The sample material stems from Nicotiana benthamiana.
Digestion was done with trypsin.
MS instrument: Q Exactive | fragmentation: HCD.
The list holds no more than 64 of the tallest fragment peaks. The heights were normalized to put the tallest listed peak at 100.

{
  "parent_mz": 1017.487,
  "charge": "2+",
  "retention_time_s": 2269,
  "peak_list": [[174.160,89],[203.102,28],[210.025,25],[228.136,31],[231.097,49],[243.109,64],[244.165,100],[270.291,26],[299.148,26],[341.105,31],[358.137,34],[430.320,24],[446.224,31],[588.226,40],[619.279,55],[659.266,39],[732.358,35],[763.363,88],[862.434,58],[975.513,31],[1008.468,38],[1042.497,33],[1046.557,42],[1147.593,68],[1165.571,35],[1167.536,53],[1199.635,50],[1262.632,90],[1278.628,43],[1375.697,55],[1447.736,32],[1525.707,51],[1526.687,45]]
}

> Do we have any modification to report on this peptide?
Yes, list oxidation on M14.

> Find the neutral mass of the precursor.
Result 2032.959 Da; calc: (m/z − 1.00728) × 2.

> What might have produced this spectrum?
TENQDAIDTAIVGM[Oxidation]LSDPK, probability 0.99

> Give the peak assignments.
ion	m/z
y2	244.165
y4	446.224
y7	763.363
y8	862.434
y9	975.513
y10	1046.557
y11	1147.593
y12	1262.632
y13	1375.697
b2	231.097
b5	588.226
b6	659.266
a2	203.102
p-H2O++	1008.468
NQ internal	243.109
NQD internal	358.137

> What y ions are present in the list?
y2, y4, y7, y8, y9, y10, y11, y12 and y13.

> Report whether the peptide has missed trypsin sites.
It has none.